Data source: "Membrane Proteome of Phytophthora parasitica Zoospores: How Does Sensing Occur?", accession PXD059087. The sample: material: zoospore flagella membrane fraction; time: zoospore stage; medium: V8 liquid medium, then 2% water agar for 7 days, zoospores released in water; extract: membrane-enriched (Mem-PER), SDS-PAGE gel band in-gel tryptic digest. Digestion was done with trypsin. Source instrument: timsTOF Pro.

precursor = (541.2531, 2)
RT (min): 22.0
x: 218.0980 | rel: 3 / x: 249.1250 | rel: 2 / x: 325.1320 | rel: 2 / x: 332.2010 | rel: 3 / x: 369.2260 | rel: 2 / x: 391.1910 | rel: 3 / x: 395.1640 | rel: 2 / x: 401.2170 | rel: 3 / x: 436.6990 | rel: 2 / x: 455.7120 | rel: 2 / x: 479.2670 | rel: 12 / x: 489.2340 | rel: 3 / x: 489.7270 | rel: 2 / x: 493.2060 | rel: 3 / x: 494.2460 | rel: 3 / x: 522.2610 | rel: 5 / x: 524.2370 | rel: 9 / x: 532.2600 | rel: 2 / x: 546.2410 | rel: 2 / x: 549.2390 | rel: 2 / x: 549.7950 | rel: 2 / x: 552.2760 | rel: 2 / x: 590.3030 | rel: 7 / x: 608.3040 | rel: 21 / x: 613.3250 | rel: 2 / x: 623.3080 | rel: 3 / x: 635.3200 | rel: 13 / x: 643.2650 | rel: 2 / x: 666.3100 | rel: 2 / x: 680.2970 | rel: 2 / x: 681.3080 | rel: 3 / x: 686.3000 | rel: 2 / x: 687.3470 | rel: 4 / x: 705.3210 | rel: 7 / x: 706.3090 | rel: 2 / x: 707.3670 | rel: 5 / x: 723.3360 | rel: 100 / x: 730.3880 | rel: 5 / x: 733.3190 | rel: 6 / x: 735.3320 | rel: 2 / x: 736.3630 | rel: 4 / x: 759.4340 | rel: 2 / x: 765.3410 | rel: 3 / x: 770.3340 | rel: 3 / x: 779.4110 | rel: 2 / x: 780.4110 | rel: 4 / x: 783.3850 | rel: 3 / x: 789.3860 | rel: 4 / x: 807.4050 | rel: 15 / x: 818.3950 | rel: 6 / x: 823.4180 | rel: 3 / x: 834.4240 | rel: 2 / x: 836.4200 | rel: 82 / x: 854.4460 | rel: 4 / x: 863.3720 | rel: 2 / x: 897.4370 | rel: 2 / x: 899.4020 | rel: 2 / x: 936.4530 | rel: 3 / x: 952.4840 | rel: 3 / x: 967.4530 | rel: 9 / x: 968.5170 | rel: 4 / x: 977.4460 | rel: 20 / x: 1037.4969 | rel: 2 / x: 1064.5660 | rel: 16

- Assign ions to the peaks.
  y3 +QGK (332.2010); y4 +F (479.2670); y5 +E (608.3040); y6 +D (723.3360); y7 +I (836.4200); y8 +M (967.4530); y5-H2O (590.3030); y6-H2O (705.3210); y6-NH3 (706.3090); y7-H2O (818.3950); a2 (218.0980); precursor-H2O²⁺ (532.2600)

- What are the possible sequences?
  NMIDEFQGK
Confidence in the match: confident, 99%

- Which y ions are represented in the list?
  y3, y4, y5, y6, y7 and y8.

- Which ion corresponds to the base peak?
  mz=723.3360; ion=y6; description=the last 6 residues (DEFQGK), charge 1+

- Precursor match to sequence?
  Calculated m/z: 541.2528; error: +0.6 ppm.